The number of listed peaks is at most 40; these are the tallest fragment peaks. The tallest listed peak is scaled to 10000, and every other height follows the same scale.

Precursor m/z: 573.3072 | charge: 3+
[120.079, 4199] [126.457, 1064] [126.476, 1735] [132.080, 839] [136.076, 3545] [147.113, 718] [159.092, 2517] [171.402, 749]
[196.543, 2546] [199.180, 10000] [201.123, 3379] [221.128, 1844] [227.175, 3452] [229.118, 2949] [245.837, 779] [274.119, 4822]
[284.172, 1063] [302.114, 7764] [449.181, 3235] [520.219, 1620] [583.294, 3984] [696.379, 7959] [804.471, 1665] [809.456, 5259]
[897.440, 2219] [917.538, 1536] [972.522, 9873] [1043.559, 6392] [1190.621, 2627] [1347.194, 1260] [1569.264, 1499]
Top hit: LLDWFAYILNANHK
Certainty: 0.99
Error: +0.6 ppm
Cleavages seen: 9 of 13
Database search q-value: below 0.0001
Species: Sordaria macrospora
Order taken from the database: D3-W4, N10-N12
Labelled peaks: 120.079 [immonium F] | 136.076 [immonium Y] | 147.113 [y1] | 159.092 [immonium W] | 199.180 [a2] | 201.123 [internal LD-CO] | 227.175 [b2] | 229.118 [internal LD] | 274.119 [internal DW-CO] | 284.172 [y2] | 302.114 [internal DW] | 449.181 [internal DWF] | 520.219 [internal DWFA] | 583.294 [y5] | 696.379 [y6] | 809.456 [y7] | 972.522 [y8] | 1043.559 [y9] | 1190.621 [y10]

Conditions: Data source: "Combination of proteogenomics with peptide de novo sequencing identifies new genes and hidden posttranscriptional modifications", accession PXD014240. Sample source (organism): Sordaria macrospora. The sample: strain: R19027 (wild type); genotype: wild type; genome: PRJNA391581; material: mycelium; time: 7 days; medium: BMM liquid medium; method: trypsin digestion, pH 8. The digesting enzyme was trypsin.